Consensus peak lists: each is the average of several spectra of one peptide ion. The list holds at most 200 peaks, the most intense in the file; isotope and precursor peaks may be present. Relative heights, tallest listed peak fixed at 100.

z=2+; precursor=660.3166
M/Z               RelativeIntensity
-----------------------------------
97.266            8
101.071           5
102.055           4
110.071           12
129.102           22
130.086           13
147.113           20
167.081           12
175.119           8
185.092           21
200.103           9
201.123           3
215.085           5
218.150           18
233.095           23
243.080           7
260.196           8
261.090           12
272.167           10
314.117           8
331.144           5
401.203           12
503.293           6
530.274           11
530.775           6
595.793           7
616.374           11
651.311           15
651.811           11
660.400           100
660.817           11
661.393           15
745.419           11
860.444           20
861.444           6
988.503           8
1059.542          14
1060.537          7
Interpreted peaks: 233.095: a2, 129.102: y1-H2O, 147.113: y1, 860.444: y7, 218.150: y2, 651.311: parent-H2O^2+, 1059.542: y9, 130.086: y1-NH3, 261.090: b2, 745.419: y6, 530.274: y9^2+, 651.811: parent-H2O^2+ iso1, 616.374: y5, 200.103: int AQ, 988.503: y8, 314.117: b3-H2O, 1060.537: y9 iso1, 595.793: y10^2+, 243.080: b2-H2O, 503.293: y4, 861.444: y7 iso1, 530.775: y9^2+ iso1, 101.071: imm. Q, 331.144: int MAQ, 102.055: a1, 201.123: y2-NH3
First choice: EMAQDELREAK, probability 99%
PTMs: none
Chemical formula: C53H90N16O21S
Monoisotopic mass: 1318.6187 Da
Bonds covered: 9 of 10
Protein match: Peptide chain release factor RF1 (prfA, P0A7I0)
Residues: 76-86
Protein's organism: Escherichia coli

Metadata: Sampled organism(s): Escherichia coli. Fragmentation mode: HCD.